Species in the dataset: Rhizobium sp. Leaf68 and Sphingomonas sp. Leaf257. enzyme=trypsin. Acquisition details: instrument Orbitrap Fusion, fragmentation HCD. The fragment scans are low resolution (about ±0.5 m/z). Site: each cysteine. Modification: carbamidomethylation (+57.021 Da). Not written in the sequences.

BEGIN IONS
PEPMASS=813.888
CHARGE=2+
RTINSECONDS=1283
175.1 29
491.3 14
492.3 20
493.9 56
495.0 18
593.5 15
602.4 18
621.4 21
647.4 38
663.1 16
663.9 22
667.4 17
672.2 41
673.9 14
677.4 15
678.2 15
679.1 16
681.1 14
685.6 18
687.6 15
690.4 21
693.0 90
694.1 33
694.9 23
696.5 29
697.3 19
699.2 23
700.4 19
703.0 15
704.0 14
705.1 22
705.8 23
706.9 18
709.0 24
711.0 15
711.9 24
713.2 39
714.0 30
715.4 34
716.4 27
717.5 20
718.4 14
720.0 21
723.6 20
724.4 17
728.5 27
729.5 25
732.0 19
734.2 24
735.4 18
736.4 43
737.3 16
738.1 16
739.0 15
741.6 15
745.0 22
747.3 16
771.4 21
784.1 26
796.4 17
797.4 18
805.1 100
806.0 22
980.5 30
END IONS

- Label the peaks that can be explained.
  175.1	y(1) +R
491.3	y(4) +MNA
647.4	y(5) +R
672.2	y(11)++
492.3	b(5)
621.4	b(6) +E
736.4	b(7) +D
980.5	b(9) +ED
805.1	prec-H2O++
737.3	b(7) iso1

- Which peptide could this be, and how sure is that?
  VAIHAEDEDRMNAR
Estimated probability: 0.99